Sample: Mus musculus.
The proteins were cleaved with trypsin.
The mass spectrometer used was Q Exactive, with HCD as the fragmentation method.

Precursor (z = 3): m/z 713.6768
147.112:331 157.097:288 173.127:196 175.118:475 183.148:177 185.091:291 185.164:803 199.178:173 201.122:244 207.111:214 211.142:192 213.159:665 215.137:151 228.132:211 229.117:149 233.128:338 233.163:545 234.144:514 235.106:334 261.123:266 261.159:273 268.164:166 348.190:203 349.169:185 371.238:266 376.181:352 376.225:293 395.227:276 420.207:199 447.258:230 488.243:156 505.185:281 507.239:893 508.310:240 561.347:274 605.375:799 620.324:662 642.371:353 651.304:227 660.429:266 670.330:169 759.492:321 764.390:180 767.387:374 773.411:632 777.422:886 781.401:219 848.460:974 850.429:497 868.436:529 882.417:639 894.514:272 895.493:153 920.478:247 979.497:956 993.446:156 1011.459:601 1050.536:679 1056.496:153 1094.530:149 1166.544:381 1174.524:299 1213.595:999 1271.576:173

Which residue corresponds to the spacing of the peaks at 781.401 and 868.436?
The spacing of 87.035 matches serine (S), whose residue mass is 87.032.

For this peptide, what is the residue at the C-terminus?
K = lysine.

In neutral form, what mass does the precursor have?
From (m/z − 1.00728) × 3 we get 2138.009 Da.

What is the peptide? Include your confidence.
1) SPPLLGSESPYEDFLSADSK (prob. 99%)

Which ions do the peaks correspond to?
- 147.112: y1
- 157.097: a2
- 185.091: b2
- 234.144: y2
- 348.190: internal FLS
- 349.169: y3
- 395.227: b4
- 420.207: y4
- 507.239: y5
- 508.310: b5
- 620.324: y6
- 767.387: y7
- 781.401: b8
- 850.429: b9-H2O
- 868.436: b9
- 882.417: y8
- 993.446: y9-H2O
- 1011.459: y9
- 1174.524: y10
- 1271.576: y11